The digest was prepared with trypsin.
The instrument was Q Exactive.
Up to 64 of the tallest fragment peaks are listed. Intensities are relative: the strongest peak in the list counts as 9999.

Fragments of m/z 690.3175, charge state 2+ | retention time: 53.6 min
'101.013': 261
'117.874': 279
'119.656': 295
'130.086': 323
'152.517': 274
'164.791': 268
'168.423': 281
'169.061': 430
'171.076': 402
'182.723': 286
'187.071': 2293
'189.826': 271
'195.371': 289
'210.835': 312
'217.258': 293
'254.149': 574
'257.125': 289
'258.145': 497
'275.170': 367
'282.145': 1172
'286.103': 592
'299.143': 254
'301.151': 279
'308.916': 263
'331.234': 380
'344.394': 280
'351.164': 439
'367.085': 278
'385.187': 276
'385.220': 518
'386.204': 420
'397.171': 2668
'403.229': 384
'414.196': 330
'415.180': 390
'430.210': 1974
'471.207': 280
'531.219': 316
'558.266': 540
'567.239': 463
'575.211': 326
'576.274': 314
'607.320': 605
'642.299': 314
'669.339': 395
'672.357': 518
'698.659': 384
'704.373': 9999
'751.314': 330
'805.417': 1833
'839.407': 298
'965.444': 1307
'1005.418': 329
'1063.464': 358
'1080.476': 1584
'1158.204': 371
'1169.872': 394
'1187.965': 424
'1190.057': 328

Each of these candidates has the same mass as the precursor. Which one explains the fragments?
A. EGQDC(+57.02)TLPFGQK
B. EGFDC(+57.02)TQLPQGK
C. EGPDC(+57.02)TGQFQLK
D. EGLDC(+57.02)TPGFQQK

D, which is EGLDC(+57.02)TPGFQQK. A count of matched b and y ions gives 2 for A, 1 for B, 1 for C and 10 for D.

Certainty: 99%
Ions assigned: y2 275.170, y3 403.229, y5 607.320, y6 704.373, y7 805.417, y8 965.444, y9 1080.476, b2 187.071, b4 415.180, b5 575.211, y1-NH3 130.086, y2-NH3 258.145, y3-H2O 385.220, y3-NH3 386.204, b2-H2O 169.061, b3-H2O 282.145, b4-H2O 397.171, QQ internal 257.125, PGFQ internal 430.210, PGFQQ internal 558.266